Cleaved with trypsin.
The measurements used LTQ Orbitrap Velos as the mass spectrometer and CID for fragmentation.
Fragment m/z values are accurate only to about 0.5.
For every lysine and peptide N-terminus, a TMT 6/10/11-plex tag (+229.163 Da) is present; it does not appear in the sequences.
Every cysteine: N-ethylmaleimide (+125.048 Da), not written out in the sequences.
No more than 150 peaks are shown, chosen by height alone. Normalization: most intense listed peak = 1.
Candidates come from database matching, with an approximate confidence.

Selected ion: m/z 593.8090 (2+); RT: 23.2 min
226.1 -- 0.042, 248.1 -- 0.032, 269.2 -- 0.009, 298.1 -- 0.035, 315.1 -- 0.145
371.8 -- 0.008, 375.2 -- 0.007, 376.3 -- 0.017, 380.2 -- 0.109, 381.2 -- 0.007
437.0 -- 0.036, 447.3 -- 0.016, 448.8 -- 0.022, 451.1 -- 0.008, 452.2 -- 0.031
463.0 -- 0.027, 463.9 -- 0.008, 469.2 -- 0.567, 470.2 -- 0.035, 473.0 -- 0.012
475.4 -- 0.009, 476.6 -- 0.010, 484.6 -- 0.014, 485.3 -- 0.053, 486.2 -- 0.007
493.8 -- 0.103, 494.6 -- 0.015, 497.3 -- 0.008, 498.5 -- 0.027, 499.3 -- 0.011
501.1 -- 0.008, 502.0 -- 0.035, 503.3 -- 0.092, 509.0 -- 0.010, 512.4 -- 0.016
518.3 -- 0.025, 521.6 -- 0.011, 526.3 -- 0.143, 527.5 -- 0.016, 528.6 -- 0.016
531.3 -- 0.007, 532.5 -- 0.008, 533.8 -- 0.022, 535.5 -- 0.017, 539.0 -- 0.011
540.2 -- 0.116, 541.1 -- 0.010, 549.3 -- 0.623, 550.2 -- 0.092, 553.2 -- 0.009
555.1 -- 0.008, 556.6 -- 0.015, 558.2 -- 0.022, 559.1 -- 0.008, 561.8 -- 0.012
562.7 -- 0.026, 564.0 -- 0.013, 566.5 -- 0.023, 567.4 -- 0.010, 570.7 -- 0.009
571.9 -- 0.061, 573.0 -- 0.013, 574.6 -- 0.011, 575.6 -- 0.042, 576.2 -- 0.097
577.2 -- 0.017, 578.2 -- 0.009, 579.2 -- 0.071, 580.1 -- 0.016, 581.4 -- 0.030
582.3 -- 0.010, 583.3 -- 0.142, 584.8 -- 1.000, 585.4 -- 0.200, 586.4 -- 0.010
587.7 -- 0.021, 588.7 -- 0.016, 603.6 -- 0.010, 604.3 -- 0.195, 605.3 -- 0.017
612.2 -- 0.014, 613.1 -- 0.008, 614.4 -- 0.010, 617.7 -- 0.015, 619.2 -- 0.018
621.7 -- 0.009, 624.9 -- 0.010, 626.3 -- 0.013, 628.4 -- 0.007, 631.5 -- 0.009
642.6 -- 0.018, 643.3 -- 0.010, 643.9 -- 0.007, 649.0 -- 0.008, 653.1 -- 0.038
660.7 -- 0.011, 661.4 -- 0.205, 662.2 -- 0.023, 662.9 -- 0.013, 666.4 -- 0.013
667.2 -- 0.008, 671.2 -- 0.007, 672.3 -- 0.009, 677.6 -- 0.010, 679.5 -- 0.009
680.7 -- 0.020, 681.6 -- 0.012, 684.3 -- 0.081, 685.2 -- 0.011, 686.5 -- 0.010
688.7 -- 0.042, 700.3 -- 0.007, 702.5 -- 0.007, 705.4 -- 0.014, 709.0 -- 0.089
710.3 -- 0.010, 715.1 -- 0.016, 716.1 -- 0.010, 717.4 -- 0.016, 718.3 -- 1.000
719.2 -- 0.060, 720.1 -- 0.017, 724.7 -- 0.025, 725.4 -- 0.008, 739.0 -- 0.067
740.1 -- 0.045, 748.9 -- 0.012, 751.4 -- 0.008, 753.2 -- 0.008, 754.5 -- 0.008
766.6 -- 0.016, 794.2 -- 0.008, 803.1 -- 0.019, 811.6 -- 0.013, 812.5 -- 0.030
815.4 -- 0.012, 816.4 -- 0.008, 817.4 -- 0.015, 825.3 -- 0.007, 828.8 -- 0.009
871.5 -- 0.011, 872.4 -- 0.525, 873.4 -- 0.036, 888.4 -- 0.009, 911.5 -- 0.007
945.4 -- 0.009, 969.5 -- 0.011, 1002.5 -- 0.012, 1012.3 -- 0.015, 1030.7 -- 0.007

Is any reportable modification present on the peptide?
No reportable modification.

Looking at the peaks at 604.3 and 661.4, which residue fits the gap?
The gap comes to 57.1. The residue that fits is glycine (G), residue mass 57.0.

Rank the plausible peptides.
SWTGGPGPQA, probability 99%

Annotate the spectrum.
298.1	y3-NH3
315.1	y3
452.2	y5-NH3
469.2	y5
470.2	y5 iso1
485.3	b2-H2O
486.2	b2-H2O iso1
503.3	b2
526.3	y6
576.2	a3
583.3	y7
584.8	precursor-H2O^2+
604.3	b3
605.3	b3 iso1
661.4	b4
662.2	b4 iso1
684.3	y8
685.2	y8 iso1
718.3	b5
719.2	b5 iso1
872.4	b7
873.4	b7 iso1